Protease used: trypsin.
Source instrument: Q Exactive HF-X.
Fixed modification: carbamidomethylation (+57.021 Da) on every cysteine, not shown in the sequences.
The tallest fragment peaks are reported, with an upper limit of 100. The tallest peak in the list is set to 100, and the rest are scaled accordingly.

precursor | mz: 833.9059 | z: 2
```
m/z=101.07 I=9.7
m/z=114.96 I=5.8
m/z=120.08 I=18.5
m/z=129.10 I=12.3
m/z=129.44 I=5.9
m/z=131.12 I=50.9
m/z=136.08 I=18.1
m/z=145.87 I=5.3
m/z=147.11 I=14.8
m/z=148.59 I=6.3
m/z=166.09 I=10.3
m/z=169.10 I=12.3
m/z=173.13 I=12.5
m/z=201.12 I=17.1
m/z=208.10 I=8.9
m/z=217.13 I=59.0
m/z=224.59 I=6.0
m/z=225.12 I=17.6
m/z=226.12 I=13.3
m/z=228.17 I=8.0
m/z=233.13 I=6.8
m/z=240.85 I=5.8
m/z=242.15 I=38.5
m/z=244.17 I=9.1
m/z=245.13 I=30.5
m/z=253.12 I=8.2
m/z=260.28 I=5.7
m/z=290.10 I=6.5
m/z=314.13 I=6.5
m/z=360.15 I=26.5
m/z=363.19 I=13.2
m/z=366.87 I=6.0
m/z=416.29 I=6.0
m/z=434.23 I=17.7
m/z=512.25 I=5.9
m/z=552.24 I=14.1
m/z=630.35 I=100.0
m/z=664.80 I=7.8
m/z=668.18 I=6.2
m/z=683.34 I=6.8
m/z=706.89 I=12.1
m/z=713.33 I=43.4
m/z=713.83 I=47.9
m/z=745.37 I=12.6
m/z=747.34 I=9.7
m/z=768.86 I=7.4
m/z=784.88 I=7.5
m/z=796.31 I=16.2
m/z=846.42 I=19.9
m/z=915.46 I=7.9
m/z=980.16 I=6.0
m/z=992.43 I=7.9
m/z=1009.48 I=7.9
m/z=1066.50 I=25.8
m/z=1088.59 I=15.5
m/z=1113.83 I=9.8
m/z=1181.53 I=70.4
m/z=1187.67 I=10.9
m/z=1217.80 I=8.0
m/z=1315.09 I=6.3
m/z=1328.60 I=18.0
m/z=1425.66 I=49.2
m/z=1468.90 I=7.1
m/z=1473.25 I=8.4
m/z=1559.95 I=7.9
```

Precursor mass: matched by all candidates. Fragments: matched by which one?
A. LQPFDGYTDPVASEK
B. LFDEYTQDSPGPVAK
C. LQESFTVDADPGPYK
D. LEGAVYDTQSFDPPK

Select A (LQPFDGYTDPVASEK).

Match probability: 99%
Fragment annotation: {"y1": 147.11, "y3": 363.19, "y4": 434.23, "y6": 630.35, "y7": 745.37, "y8": 846.42, "y9": 1009.48, "y10": 1066.50, "y11": 1181.53, "y12": 1328.60, "y12++": 664.80, "y13": 1425.66, "y13++": 713.33, "b2": 242.15, "y1-H2O": 129.10, "b2-NH3": 225.12, "internal-PF-CO": 217.13, "internal-QP": 226.12, "internal-PF": 245.13, "internal-PFD": 360.15, "imm(Q)": 101.07, "imm(F)": 120.08, "imm(Y)": 136.08, "y13++ M+1": 713.83}